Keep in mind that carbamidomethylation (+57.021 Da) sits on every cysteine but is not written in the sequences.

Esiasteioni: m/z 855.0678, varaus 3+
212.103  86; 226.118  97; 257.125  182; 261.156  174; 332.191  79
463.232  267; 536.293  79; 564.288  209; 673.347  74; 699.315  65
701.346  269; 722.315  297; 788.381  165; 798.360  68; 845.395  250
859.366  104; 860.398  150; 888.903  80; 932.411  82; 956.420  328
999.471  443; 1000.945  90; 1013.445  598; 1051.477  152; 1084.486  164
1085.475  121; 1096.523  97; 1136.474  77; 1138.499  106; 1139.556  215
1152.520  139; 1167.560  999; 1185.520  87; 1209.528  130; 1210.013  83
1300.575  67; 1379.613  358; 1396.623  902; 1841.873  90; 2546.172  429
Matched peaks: 261.16 -> y2+; 332.19 -> y3+; 463.23 -> y4+; 722.32 -> y7+; 859.37 -> y8+; 956.42 -> y9+; 1013.45 -> y10+; 1084.49 -> y11+; 1185.52 -> y12+; 1396.62 -> y14+; 257.13 -> b3+; 564.29 -> b6+; 701.35 -> b7+; 788.38 -> b8+; 845.40 -> b9+; 999.47 -> b11+; 1096.52 -> b12+; 1167.56 -> b13+; 1841.87 -> b20+; 1379.61 -> y14-NH3+; 536.29 -> a6+; 673.35 -> a7+; 212.10 -> internal-PN; 226.12 -> internal-GPA
Sequences that fit:
* AANLGHHSGPGPAPNTAGPHGSDMANK (0.99)
Modifications: none | Theoretical neutral mass: 2562.1782 Da | Precursor error: +1.3 ppm | Backbone bonds with an ion: 17 of 26 | Source protein: Uncharacterized protein (SMACR_08340, A0A8S8ZIX7) | Position in protein: 321-347 | Taxon: Sordaria macrospora | Neutral mass: 2562.182 Da | Residues whose order the peaks leave open: A1-N3, L4-H6, P10-G11, P14-N15, G21-D23, N26-K27

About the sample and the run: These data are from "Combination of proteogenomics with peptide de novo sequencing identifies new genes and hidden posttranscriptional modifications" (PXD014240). Sample source (organism): Sordaria macrospora. Sample details: strain: R19027 (wild type); genotype: wild type; genome: PRJNA391581; material: mycelium; time: 7 days; medium: BMM liquid medium; method: trypsin digestion, pH 8. The digesting enzyme was trypsin.